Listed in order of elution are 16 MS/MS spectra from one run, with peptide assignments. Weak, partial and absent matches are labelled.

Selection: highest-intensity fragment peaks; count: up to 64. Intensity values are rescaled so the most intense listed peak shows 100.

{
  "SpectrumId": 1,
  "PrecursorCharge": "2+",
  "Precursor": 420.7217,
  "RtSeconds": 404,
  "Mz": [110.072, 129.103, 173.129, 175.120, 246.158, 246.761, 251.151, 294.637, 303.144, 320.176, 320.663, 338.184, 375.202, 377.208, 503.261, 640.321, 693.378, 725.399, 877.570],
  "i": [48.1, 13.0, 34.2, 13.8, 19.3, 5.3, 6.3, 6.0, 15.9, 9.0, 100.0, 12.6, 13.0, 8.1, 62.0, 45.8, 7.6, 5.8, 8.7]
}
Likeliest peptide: SLHQEAR
How sure: secure, 99%
Labelled peaks: 110.07: immonium H | 173.13: a2 | 175.12: y1 | 246.16: y2 | 251.15: internal LH | 320.18: b3-H2O | 320.66: y5^2 | 338.18: b3 | 375.20: y3 | 377.21: y6^2 | 503.26: y4 | 640.32: y5

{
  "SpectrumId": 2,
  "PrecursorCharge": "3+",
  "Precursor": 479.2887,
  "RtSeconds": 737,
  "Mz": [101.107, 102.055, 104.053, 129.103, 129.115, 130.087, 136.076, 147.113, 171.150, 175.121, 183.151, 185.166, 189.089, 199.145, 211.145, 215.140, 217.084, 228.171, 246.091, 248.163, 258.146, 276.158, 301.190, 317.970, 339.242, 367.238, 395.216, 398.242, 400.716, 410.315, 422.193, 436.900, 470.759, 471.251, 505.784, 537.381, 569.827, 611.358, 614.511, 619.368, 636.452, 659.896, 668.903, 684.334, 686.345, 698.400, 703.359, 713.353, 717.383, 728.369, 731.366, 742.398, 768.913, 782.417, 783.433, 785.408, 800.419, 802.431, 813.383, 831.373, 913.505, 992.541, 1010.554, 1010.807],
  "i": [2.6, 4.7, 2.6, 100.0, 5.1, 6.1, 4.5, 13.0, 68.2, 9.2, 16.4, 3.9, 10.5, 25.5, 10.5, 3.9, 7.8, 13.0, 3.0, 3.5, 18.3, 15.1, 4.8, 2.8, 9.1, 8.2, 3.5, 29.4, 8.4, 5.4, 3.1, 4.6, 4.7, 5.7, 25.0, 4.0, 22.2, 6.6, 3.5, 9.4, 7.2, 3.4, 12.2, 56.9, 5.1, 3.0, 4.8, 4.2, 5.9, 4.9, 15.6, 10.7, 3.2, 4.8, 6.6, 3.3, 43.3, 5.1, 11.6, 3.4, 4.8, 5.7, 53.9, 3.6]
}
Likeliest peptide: VVVKPLPS(-h2o)EEKTK
How sure: uncertain, 40%
Other contenders: VVVKPLPSE(-h2o)EKTK [outside chance, 25%]; VVVKPLPSEE(-h2o)KTK [outside chance, 25%]
Labelled peaks for the leading candidate: 101.11: immonium K | 102.06: immonium E | 129.10: y1-H2O | 130.09: y1-NH3 | 147.11: y1 | 171.15: a2 | 183.15: internal PL-CO | 199.15: b2 | 211.15: internal PL | 228.17: internal VK | 248.16: y2 | 258.15: internal EK | 339.24: internal KPL | 400.72: y7^2 | 505.78: y9^2 | 569.83: y10^2 | 619.37: y11^2 | 636.45: b6 | 659.90: y12-H2O^2 | 668.90: y12^2 | 686.35: y6-NH3 | 703.36: y6 | 782.42: y7-H2O | 800.42: y7 | 913.51: y8 | 992.54: y9-H2O | 1010.55: y9

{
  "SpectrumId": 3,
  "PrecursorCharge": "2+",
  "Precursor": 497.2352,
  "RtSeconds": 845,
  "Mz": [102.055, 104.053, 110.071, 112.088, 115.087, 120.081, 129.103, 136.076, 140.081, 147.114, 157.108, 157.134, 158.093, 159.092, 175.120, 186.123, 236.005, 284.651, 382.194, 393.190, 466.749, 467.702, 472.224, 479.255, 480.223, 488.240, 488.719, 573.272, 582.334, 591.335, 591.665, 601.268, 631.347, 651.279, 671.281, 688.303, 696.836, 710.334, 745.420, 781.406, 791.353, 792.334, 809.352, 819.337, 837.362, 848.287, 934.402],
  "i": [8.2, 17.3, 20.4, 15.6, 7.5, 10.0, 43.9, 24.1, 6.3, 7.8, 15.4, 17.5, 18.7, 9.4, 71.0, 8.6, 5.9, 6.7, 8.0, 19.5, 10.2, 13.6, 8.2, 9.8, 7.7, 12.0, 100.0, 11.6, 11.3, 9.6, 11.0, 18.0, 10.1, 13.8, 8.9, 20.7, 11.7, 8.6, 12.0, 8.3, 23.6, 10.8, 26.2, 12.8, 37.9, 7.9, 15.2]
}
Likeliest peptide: RWEESMR
How sure: secure, 99%
Labelled peaks: 102.06: immonium E | 104.05: immonium M | 112.09: immonium R-NH3 | 157.11: y1-H2O | 158.09: y1-NH3 | 159.09: immonium W | 175.12: y1 | 393.19: y3 | 472.22: b3 | 488.72: p-NH3^2 | 573.27: a4 | 601.27: b4 | 651.28: y5 | 671.28: b5-NH3 | 688.30: b5 | 791.35: a6 | 819.34: b6 | 837.36: y6

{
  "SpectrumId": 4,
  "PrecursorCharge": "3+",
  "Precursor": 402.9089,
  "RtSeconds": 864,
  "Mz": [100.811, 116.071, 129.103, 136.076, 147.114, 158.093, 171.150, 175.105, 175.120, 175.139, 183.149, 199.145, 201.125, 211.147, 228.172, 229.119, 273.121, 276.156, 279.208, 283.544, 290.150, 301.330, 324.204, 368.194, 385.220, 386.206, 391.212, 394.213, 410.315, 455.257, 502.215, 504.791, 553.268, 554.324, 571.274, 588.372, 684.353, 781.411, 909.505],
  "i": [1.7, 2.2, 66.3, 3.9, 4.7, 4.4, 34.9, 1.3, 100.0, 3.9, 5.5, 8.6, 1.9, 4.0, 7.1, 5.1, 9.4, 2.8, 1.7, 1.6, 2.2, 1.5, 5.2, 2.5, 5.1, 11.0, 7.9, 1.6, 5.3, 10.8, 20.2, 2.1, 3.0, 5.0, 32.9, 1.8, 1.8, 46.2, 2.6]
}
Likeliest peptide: VVVKPLPS(-h2o)EEK
How sure: uncertain, 55%
Other contenders: VVVKPLPSE(-h2o)EK [outside chance, 30%]
Labelled peaks for the leading candidate: 129.10: y1-H2O | 147.11: y1 | 171.15: a2 | 199.15: b2 | 276.16: y2 | 391.21: y7^2 | 455.26: y8^2 | 504.79: y9^2 | 553.27: y5-H2O | 554.32: y10^2 | 571.27: y5 | 684.35: y6 | 781.41: y7 | 909.51: y8

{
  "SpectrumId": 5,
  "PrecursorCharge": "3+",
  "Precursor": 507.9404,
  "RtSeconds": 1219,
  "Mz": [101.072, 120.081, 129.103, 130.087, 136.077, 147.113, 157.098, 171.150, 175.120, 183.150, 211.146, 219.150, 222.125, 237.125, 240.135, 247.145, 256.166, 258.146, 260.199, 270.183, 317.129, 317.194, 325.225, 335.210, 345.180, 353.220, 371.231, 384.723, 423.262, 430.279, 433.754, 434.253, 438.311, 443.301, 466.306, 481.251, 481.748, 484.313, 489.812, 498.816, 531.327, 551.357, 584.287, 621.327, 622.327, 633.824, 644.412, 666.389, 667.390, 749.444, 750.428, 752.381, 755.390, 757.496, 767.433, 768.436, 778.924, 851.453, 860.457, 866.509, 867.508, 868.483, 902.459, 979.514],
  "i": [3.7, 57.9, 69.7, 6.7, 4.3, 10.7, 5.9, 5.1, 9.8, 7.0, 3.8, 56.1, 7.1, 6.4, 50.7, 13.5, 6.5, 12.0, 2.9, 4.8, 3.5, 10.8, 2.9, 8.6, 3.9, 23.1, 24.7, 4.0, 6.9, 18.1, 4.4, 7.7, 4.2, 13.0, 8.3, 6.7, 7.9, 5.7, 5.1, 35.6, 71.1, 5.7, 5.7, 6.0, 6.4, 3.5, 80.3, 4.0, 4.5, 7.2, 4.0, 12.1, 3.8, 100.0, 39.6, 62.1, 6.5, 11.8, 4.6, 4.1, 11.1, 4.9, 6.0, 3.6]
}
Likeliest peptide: GVVVGMQVSH(ox)SHIR
How sure: outside chance, 20%
Other contenders: GVVVGMQVSHSH(ox)IR [outside chance, 20%]
Labelled peaks for the leading candidate: 101.07: immonium Q | 129.10: a2 | 157.10: b2 | 175.12: y1 | 256.17: b3 | 481.25: y8-H2O^2 | 481.75: y8-NH3^2 | 584.29: y10^2 | 633.82: y11^2 | 752.38: y6 | 851.45: y7 | 979.51: y8

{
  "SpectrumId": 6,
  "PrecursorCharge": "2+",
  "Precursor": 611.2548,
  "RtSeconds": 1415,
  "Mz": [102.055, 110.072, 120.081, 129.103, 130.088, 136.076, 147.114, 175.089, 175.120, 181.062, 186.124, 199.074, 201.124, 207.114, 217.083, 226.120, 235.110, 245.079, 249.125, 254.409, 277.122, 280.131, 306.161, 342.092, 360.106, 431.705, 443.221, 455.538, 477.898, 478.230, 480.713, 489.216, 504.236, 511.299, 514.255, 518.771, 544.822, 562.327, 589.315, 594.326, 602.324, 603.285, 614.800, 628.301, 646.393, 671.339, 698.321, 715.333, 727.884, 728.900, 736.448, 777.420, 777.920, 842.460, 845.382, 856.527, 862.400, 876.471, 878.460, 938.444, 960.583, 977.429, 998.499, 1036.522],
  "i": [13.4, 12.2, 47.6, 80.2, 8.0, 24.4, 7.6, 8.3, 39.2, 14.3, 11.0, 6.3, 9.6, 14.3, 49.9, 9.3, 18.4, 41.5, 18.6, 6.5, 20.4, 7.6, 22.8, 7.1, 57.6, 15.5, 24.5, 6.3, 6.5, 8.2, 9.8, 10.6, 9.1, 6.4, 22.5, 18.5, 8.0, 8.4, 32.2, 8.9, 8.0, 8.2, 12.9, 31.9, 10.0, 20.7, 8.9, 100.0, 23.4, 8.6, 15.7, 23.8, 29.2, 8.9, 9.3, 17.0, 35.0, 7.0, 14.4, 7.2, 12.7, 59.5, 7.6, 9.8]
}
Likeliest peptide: DEDFSNAHMR
How sure: secure, 99%
Labelled peaks: 102.06: immonium E | 110.07: immonium H | 120.08: immonium F | 175.12: y1 | 207.11: internal FS-CO | 217.08: a2 | 235.11: internal FS | 245.08: b2 | 306.16: y2 | 342.09: b3-H2O | 360.11: b3 | 431.71: y7^2 | 443.22: y3 | 489.22: y8^2 | 514.26: y4 | 628.30: y5 | 715.33: y6 | 845.38: y7-NH3 | 862.40: y7 | 977.43: y8

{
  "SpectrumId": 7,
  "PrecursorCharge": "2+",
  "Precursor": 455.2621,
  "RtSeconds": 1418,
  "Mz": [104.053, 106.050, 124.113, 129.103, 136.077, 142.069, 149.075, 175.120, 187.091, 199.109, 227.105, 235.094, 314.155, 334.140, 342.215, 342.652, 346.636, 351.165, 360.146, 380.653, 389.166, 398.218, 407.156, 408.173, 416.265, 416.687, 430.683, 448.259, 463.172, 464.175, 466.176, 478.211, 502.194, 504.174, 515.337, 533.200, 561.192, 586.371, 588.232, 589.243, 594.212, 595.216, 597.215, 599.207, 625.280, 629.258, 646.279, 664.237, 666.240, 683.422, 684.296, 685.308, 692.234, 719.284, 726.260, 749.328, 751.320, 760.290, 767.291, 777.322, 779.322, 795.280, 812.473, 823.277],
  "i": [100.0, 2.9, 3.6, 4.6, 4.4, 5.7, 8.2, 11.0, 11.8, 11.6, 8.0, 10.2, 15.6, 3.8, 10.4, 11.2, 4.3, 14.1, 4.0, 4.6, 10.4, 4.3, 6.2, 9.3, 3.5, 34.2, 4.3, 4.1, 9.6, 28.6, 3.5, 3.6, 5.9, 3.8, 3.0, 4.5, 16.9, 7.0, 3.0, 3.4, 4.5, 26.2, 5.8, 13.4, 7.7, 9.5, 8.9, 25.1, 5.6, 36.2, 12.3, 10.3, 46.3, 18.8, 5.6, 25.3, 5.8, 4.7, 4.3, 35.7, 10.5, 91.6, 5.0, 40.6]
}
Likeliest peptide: PEPAVIQR
How sure: probable, 90%
Labelled peaks: 175.12: y1 | 199.11: a2 | 227.11: b2 | 342.22: y6^2 | 398.22: y7-NH3^2 | 416.27: y3 | 515.34: y4 | 586.37: y5 | 683.42: y6 | 812.47: y7

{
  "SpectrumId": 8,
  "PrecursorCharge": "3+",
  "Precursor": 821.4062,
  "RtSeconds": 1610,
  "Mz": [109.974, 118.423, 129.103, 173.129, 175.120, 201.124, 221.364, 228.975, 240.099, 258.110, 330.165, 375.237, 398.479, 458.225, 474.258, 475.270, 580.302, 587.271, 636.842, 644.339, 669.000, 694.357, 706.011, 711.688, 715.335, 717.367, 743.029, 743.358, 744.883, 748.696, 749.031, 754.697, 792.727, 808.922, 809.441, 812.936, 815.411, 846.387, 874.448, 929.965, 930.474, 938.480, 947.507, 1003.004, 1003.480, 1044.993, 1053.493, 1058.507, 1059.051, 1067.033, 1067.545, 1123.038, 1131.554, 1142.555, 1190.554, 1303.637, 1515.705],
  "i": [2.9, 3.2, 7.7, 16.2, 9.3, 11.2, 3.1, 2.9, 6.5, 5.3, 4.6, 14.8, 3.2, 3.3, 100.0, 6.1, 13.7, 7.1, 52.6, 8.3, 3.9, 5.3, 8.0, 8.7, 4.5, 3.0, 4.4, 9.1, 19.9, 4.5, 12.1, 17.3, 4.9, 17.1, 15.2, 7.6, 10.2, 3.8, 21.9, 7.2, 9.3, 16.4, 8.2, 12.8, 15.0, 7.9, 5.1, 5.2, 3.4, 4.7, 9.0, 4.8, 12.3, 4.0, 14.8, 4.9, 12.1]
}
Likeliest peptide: SLEQEQMKTDIPDFRPGDTVR
How sure: secure, 99%
Labelled peaks: 173.13: a2 | 175.12: y1 | 201.12: b2 | 240.10: internal EQ-H2O | 258.11: internal EQ | 330.17: b3 | 375.24: y3 | 458.23: b4 | 474.26: y8^2 | 580.30: y10^2 | 587.27: b5 | 636.84: y11^2 | 644.34: y6 | 694.36: y12^2 | 711.69: y18^3 | 715.34: b6 | 744.88: y13^2 | 808.92: y14^2 | 815.41: p-H2O^3 | 874.45: y15^2 | 929.97: y16-NH3^2 | 930.47: y8-NH3 | 938.48: y16^2 | 947.51: y8 | 1003.00: y17^2 | 1058.51: y18-NH3^2 | 1067.03: y18^2 | 1123.04: y19-NH3^2 | 1131.55: y19^2 | 1142.56: y10-NH3 | 1190.55: b10 | 1303.64: b11 | 1515.71: b13

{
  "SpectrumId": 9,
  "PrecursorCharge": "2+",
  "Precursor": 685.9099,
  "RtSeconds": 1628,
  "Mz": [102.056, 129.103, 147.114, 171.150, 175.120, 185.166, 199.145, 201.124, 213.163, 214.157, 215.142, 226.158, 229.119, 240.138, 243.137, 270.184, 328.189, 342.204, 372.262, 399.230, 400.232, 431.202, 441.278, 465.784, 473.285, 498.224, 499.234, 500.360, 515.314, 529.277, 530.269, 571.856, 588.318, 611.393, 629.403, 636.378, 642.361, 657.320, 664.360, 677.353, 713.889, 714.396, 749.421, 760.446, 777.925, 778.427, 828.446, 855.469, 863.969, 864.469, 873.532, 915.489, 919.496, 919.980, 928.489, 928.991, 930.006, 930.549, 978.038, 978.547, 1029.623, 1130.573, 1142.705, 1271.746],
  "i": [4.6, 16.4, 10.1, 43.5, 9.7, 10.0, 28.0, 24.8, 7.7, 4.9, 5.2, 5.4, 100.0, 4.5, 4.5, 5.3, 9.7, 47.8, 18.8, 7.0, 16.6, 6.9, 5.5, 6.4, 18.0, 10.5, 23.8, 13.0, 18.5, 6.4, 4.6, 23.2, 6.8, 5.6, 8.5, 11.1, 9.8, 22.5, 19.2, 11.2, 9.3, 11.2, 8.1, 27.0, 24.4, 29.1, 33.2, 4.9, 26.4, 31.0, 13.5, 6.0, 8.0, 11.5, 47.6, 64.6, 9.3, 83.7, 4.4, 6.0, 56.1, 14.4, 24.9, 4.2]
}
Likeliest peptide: VEIVGLMEKPKK
How sure: secure, 99%
Labelled peaks: 102.06: immonium E | 129.10: y1-H2O | 147.11: y1 | 185.17: internal IV-CO | 201.12: a2 | 213.16: internal IV | 215.14: internal EI-CO | 226.16: internal KP | 229.12: b2 | 243.14: internal EI | 270.18: internal IVG | 342.20: b3 | 372.26: y3 | 431.20: internal GLME | 441.28: b4 | 465.78: y8^2 | 500.36: y4 | 515.31: y9^2 | 571.86: y10^2 | 611.39: y5-H2O | 629.40: y5 | 636.38: y11^2 | 760.45: y6 | 873.53: y7 | 930.55: y8 | 1029.62: y9 | 1142.71: y10 | 1271.75: y11

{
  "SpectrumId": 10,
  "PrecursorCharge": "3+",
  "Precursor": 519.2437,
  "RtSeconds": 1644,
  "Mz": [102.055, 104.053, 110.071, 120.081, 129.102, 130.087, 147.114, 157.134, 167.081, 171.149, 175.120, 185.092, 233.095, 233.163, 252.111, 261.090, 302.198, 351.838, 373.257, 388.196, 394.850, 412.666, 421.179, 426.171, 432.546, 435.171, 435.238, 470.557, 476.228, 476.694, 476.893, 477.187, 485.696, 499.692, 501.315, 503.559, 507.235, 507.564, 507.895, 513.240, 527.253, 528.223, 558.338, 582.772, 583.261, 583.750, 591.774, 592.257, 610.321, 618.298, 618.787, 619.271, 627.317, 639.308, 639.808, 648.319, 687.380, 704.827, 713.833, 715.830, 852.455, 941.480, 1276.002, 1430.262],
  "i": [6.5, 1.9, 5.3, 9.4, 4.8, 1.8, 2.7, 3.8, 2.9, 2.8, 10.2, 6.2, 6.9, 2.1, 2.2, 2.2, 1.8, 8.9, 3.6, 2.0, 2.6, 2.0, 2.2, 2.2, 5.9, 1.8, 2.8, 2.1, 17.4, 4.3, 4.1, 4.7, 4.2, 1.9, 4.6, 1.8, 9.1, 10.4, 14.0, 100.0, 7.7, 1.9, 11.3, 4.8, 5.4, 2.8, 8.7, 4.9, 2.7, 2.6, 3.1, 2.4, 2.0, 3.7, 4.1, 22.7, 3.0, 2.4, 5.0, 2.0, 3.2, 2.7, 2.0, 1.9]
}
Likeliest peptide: EMLESLQEGQVVR with a calcium ion in place of two protons (+37.947 Da) (unlocalised)
How sure: probable, 90%
Labelled peaks: 102.06: a1 | 104.05: immonium M | 175.12: y1 | 233.10: a2 | 261.09: b2 | 373.26: y3 | 394.85: y10^3 | 432.55: y11^3 | 476.23: y12^3 | 501.32: y4 | 513.24: p-H2O^3 | 527.25: y9^2 | 558.34: y5 | 582.77: y10-H2O^2 | 583.26: y10-NH3^2 | 591.77: y10^2 | 639.31: y11-H2O^2 | 639.81: y11-NH3^2 | 648.32: y11^2 | 704.83: y12-H2O^2 | 713.83: y12^2

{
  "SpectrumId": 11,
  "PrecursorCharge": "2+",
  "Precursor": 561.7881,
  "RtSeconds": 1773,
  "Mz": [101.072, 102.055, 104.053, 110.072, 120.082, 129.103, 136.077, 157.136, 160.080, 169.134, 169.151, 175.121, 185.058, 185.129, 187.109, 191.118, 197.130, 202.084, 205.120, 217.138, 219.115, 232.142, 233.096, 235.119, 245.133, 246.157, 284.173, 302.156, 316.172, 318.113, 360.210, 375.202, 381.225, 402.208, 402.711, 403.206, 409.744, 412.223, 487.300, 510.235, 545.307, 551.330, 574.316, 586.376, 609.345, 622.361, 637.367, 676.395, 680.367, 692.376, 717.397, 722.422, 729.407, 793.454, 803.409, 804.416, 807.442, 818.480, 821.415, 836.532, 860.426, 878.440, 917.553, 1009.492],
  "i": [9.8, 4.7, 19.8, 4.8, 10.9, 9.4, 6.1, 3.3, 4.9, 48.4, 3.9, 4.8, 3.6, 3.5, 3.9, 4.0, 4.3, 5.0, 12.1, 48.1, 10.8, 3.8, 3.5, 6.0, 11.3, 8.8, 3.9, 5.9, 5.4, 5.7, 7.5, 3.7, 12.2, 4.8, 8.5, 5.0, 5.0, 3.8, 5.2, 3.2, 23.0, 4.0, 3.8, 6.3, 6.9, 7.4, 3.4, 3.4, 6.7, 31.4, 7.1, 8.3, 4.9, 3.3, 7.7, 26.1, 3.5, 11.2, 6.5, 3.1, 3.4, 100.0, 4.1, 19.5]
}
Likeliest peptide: unassigned

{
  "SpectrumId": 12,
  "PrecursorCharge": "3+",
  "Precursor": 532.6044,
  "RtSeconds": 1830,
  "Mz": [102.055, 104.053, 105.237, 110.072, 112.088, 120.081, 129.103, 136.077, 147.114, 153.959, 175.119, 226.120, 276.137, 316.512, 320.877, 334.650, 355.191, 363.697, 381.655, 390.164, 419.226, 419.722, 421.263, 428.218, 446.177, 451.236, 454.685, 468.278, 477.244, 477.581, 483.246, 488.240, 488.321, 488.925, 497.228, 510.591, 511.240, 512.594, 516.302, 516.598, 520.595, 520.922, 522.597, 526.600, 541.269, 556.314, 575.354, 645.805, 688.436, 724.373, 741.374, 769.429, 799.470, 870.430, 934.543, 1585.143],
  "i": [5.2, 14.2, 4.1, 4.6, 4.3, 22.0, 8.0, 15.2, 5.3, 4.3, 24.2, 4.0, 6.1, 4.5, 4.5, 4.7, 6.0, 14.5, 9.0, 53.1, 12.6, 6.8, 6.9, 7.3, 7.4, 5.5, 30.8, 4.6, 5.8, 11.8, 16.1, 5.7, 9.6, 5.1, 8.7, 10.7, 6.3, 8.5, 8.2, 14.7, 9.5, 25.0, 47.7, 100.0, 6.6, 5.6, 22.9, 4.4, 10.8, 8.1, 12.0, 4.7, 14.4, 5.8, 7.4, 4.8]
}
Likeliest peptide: MNLRPEEISSIIR + a calcium ion in place of two protons (+37.947 Da) (site open)
How sure: probable, 90%
Labelled peaks: 102.06: immonium E | 104.05: immonium M | 112.09: immonium R-NH3 | 175.12: y1 | 428.22: y7^2 | 446.18: b7-NH3^2 | 454.69: b7^2 | 488.32: y4 | 488.93: y12^3 | 526.60: p-H2O^3 | 541.27: y9^2 | 575.35: y5 | 688.44: y6 | 724.37: y12-NH3^2 | 741.37: b6

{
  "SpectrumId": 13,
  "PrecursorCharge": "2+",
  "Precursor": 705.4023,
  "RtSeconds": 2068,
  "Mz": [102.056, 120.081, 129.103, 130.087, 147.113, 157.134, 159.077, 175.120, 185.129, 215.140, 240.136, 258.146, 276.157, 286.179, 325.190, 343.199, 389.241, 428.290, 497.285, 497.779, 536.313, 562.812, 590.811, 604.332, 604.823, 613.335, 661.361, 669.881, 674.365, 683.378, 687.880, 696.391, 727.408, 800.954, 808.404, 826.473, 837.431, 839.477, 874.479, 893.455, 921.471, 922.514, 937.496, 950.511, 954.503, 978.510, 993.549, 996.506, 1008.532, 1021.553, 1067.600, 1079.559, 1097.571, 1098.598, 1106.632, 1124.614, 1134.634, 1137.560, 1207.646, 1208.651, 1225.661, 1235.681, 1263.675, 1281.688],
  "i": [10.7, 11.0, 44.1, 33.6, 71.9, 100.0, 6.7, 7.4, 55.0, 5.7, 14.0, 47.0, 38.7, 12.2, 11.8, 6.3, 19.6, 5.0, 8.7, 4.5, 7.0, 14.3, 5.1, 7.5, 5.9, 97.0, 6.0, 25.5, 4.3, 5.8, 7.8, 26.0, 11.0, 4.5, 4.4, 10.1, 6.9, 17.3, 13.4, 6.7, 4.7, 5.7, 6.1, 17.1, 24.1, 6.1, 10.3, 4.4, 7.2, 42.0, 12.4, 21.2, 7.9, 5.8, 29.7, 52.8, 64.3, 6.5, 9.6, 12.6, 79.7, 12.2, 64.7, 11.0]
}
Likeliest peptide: unassigned

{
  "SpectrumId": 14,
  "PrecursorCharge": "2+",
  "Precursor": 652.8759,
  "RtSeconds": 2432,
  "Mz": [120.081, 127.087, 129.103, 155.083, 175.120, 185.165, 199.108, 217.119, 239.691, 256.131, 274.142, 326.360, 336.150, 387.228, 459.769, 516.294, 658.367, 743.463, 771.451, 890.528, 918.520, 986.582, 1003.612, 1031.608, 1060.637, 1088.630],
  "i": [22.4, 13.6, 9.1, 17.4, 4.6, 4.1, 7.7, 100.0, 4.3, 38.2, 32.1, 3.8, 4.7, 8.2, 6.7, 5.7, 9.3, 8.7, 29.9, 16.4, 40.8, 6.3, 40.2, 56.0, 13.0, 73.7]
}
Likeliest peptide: RPIGSFIFLGPT
How sure: probable, 90%
Labelled peaks: 120.08: immonium F | 127.09: internal GP-CO | 155.08: internal GP | 199.11: y2-H2O | 217.12: y2 | 256.13: y3-H2O | 274.14: y3 | 387.23: y4 | 459.77: b8^2 | 658.37: b6 | 743.46: a7 | 771.45: b7 | 890.53: a8 | 918.52: b8 | 1003.61: a9 | 1031.61: b9 | 1060.64: a10 | 1088.63: b10

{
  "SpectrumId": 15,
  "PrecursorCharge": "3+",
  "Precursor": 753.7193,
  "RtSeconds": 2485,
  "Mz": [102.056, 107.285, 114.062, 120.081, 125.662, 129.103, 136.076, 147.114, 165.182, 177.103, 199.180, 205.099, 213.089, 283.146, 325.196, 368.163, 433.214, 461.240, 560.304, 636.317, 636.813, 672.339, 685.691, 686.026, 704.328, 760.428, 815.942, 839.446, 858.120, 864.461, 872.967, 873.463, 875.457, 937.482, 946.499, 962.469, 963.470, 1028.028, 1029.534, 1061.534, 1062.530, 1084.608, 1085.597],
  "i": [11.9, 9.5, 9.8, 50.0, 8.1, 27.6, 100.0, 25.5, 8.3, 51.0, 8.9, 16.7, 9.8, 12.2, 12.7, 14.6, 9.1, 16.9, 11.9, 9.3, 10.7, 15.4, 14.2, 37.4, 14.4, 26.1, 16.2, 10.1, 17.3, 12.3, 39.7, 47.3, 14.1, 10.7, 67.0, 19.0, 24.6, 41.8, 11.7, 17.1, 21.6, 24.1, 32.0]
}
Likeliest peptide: GFYFDEDRKLLDSLVGAS(fo)AK
How sure: outside chance, 35%
Labelled peaks: 102.06: immonium E | 120.08: immonium F | 129.10: y1-H2O | 136.08: immonium Y | 147.11: y1 | 177.10: a2 | 205.10: b2 | 368.16: b3 | 461.24: y5 | 560.30: y6 | 636.32: b10^2 | 636.81: b10^2 13C | 685.69: y18^3 | 760.43: y8 | 864.46: y16-NH3^2 | 872.97: y16^2 | 873.46: y16^2 13C | 875.46: y9 | 937.48: y17-H2O^2 | 946.50: y17^2 | 1028.03: y18^2 | 1084.61: y11-NH3

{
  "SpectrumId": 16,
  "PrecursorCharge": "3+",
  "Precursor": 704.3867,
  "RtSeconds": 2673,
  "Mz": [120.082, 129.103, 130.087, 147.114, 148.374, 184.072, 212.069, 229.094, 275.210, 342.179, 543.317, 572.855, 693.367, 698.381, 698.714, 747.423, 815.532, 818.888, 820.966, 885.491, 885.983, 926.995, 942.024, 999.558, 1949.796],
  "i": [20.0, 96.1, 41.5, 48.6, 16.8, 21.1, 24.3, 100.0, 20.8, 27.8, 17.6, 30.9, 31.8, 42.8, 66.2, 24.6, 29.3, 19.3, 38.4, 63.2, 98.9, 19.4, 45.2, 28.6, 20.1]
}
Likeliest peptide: NNIEFIVDSLEKVEALKK + a sodium ion in place of a proton (+21.982 Da) (site open)
How sure: uncertain, 40%
Labelled peaks: 120.08: immonium F | 129.10: y1-H2O | 130.09: y1-NH3 | 147.11: y1 | 212.07: b2-NH3 | 229.09: b2 | 275.21: y2 | 342.18: b3 | 572.86: y10^2 | 698.38: p-H2O^3 | 698.71: p-NH3^3 | 747.42: y13^2 | 815.53: y7 | 820.97: y14^2 | 885.49: y15^2 | 942.02: y16^2

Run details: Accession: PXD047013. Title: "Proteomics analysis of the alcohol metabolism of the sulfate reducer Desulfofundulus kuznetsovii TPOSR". Sample source (organism): Desulfofundulus sp. TPOSR. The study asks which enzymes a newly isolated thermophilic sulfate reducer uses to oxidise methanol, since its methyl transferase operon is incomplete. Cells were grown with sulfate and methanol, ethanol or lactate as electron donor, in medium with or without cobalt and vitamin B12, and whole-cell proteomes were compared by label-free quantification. The sample: strain: TPOSR (DSM 110707); genome: GCF_011393055.1; material: cells; treatment: lactate (20 mM) as electron donor; time: mid-exponential phase. Proteolytic enzyme: trypsin. For these measurements the instrument was Orbitrap Exploris 480 and fragmentation was done by HCD.